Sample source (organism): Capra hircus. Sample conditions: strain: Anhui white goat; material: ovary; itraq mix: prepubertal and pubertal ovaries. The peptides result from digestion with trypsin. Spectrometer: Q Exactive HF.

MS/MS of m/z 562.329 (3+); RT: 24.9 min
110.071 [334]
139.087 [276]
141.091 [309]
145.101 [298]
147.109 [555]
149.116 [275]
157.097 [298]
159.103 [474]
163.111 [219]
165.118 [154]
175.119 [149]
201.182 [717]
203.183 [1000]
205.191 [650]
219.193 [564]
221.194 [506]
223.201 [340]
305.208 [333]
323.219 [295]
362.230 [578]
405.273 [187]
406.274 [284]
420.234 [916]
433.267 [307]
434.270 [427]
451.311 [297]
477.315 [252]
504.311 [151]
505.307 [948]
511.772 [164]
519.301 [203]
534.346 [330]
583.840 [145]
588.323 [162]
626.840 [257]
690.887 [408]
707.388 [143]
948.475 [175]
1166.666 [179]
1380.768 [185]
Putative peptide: (+304.21)-DVSTLNSGRK(+304.21)
Confidence: 0.99
Close rivals: -
Fragment matches:
  305.208 tag ion
  420.234 b1
  451.311 y1
  519.301 b2
  583.840 y8²⁺
  588.323 b3-H2O
  707.388 b4
  1166.666 y8